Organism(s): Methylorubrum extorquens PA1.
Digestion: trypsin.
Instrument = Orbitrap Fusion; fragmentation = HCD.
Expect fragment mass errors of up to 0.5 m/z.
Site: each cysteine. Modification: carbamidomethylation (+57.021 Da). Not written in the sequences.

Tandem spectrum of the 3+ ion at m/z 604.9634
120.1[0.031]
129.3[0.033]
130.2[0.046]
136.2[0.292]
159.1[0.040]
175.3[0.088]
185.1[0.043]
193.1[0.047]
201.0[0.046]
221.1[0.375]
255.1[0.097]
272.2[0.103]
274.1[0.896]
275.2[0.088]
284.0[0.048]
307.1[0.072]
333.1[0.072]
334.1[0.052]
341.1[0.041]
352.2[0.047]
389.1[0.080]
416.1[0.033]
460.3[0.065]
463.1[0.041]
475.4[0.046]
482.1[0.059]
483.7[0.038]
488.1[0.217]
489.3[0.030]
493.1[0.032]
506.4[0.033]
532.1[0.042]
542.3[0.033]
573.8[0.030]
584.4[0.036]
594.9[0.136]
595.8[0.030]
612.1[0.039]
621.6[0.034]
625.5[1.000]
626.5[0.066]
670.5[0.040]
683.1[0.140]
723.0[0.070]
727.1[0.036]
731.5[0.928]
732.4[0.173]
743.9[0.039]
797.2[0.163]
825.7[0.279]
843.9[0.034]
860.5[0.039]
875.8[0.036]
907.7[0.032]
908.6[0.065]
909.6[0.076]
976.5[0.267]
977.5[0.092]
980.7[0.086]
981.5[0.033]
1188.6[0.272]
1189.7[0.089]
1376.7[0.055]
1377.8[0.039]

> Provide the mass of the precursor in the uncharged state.
M = (m/z − 1.00728) × 3 = 1811.868 Da.

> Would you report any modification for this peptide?
Negative.

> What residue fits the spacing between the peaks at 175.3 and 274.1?
A residue mass of 99.1, that of valine (V), matches the observed gap of 98.8.

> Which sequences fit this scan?
1) YGMPDLRPFFEADVR: 0.99

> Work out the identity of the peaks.
120.1: immonium F, 136.2: immonium Y, 175.3: y1, 193.1: a2, 221.1: b2, 274.1: y2, 352.2: b3, 389.1: y3, 460.3: y4, 488.1: y12 3+, 625.5: y10 2+, 683.1: y11 2+, 731.5: y12 2+, 797.2: y13 2+, 825.7: y14 2+, 980.7: y8, 981.5: y8 isotope

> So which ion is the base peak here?
The signal at m/z 625.5 is annotated y10 2+: the last 10 residues (LRPFFEADVR), charge 2+.

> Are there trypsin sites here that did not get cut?
There are none.

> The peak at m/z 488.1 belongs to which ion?
Assignment for m/z 488.1: y12 3+, i.e. the last 12 residues (PDLRPFFEADVR), charge 3+.

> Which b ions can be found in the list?
b2 and b3.